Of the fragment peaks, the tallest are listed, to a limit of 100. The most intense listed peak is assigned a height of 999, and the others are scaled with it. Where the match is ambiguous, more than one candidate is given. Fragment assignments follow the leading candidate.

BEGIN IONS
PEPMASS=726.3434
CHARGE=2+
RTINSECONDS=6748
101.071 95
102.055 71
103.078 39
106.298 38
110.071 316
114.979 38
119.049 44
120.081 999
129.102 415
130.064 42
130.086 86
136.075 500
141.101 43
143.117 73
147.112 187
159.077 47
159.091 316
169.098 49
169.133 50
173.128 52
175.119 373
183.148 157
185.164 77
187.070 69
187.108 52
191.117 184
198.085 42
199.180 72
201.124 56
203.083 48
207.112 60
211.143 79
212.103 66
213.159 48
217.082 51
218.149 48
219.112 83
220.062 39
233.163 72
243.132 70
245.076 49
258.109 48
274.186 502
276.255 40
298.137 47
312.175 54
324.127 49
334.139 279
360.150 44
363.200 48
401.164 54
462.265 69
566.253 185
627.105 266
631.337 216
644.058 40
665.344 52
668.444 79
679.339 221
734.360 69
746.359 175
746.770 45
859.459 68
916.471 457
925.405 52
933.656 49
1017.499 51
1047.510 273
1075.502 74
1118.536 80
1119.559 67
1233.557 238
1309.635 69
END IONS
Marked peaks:
175.119 y1
274.186 y2
631.337 y5
746.359 y6
859.459 y7
916.471 y8
1047.510 y9
1118.536 y10
1233.557 y11
219.112 b2
334.139 b3
191.117 a2
159.077 internal-AD-28
187.070 internal-AD
203.083 internal-AM
217.082 internal-ED-28
243.132 internal-LE
245.076 internal-ED
258.109 internal-ADA
102.055 Imm-E
120.081 Imm-F
Leading candidate: FADAMGLDLEDVR
Match confidence: 0.99
Elemental formula: C62H98N16O22S; Monoisotopic mass: 1450.6762 Da; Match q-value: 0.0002; Protein match: PPP1R3 (MEDL_40199, A0A8S3TDC3); Taxon: Mytilus edulis; Residues the ladder does not order: F1-A2, L9-D11

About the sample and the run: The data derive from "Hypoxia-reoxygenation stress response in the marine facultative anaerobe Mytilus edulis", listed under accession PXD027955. Taxon: Mytilus edulis. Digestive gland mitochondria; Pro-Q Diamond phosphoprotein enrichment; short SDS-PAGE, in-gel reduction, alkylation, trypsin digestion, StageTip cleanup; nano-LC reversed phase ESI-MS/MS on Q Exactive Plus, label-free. Sample details: material: digestive gland mitochondria; extract: phosphoprotein enrichment; treatment: hypoxia-reoxygenation (10 min anoxia, 15 min reoxygenation). Digestion: trypsin.